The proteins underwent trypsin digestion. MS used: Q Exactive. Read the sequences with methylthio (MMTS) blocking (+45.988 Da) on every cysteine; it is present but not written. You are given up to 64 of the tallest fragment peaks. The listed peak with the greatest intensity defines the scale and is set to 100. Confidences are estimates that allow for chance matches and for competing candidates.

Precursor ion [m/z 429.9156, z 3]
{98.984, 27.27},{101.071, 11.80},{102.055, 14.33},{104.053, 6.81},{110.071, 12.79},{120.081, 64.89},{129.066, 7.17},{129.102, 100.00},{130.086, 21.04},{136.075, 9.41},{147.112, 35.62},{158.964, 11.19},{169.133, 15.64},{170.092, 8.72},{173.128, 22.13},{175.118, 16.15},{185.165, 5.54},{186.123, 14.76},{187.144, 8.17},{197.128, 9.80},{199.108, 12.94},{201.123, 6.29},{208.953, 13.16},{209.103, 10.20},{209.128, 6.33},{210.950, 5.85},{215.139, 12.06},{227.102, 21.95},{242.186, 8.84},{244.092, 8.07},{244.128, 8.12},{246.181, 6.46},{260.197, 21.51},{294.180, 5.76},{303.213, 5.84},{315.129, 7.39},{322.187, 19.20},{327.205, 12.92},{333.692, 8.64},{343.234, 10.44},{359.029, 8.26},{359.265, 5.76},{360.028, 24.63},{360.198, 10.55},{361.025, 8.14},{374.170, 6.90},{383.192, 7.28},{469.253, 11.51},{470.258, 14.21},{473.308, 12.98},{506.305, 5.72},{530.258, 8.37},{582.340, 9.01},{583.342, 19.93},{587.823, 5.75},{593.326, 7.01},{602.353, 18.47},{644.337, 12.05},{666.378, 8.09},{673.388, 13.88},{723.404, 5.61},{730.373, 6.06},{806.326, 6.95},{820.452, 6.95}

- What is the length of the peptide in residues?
  Number of residues: 11.

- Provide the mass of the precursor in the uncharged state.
  A neutral mass of 1286.725 Da follows from (m/z − 1.00728) × 3.

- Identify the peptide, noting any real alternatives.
  IKPEFAENVLK
P(correct): 99%
Alternatives: none

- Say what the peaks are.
  129.10: y1-H2O
120.08: immonium F
147.11: y1
260.20: y2
130.09: y1-NH3
602.35: y5
102.06: immonium E
673.39: y6
473.31: y4
327.21: int NVL
242.19: b2
315.13: int AEN
820.45: y7
374.17: int PEF
359.27: y3
587.82: y10++